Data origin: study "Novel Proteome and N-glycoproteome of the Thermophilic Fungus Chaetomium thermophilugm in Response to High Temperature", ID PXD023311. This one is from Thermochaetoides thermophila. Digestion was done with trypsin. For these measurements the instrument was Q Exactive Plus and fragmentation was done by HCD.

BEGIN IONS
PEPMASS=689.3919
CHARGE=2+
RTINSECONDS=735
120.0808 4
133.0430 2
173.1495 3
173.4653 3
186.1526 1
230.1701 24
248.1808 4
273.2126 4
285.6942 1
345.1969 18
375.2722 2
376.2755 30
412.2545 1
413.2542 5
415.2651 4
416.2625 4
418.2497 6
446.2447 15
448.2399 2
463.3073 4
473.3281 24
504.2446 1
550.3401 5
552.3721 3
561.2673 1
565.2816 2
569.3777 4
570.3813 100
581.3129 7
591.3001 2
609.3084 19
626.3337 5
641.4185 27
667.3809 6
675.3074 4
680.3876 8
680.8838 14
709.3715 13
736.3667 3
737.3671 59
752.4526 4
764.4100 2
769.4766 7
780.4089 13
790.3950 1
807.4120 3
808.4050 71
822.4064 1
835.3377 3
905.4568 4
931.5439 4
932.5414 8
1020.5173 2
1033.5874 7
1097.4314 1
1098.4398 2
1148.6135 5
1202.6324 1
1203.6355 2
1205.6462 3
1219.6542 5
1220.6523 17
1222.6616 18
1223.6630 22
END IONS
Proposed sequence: [+229.1629]-DTYQAPPK[+229.1629] (prob. 0.99)
Mods: a TMT 6/10/11-plex tag on the N-terminus and a TMT 6/10/11-plex tag on K8
Chemical formula: C57[13C]8H102N12[15N]2O18
Calculated monoisotopic mass: 1376.7706 Da
Intensity explained: 75%
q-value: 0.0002
Protein match: Aconitate hydratase, mitochondrial (CTHT_0048840, G0SB45)
Fragment matches: 230.1701 tag ion | 345.1969 b1 | 376.2755 y1 | 418.2497 a2 | 446.2447 b2 | 473.3281 y2 | 552.3721 y3-H2O | 570.3813 y3 | 581.3129 a3 | 591.3001 b3-H2O | 609.3084 b3 | 641.4185 y4 | 680.3876 prec-H2O++ | 680.8838 prec-NH3++ | 709.3715 a4 | 737.3671 b4 | 752.4526 y5-NH3 | 769.4766 y5 | 780.4089 a5 | 790.3950 b5-H2O | 808.4050 b5 | 905.4568 b6 | 932.5414 y6 | 1033.5874 y7